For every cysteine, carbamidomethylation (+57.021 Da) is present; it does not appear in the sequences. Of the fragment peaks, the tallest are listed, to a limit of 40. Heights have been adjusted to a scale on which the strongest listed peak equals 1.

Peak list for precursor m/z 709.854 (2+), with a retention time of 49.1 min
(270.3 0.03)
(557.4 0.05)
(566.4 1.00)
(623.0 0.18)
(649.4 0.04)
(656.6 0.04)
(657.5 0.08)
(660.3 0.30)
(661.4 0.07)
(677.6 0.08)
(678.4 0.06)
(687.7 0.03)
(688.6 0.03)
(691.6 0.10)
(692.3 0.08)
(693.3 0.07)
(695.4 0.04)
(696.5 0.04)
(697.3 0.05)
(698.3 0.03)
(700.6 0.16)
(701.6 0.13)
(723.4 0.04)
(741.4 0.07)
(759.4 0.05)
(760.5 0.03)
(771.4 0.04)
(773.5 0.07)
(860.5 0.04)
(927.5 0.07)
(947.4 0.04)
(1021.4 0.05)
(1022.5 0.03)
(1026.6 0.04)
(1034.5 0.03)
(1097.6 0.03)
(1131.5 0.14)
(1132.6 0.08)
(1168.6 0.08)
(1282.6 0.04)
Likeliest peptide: SSLPSSSIPEESAK
Probability correct: 99%
Chemical formula: C59H99N15O25; Share of listed intensity explained: 63%; Bonds covered: 7 of 13; Observed mass: 1417.693 Da
Labelled peaks: y11(2+) 566.4 | y6 660.3 | y12(2+) 623.0 | prec-18(2+) 700.6 | y11 1131.5 | y11 M+1 1132.6 | b8-18 741.4 | y6 M+1 661.4 | y7 773.5 | b8 759.4 | y9 947.4 | y8 860.5 | y10 1034.5 | b8 M+1 760.5 | b3-18 270.3

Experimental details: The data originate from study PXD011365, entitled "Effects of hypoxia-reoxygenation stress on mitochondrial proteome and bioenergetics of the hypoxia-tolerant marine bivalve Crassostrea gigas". The biological source of the sample is Magallana gigas. The study asks how hypoxia-reoxygenation stress changes mitochondrial function and the mitochondrial proteome and phosphoproteome of the hypoxia-tolerant Pacific oyster. Gill mitochondria from oysters exposed to normoxia (control), 24 h hypoxia, or hypoxia followed by 1 h reoxygenation were analysed. Total mitochondrial proteome (n=3 per condition) and phosphoprotein-enriched fractions (n=5 per condition) were measured. Experimental condition: material: gill mitochondria; extract: phosphoprotein-enriched mitochondrial proteins. Digestion: trypsin. Fragment ions were generated by CID. Expect fragment mass errors of up to 0.5 m/z.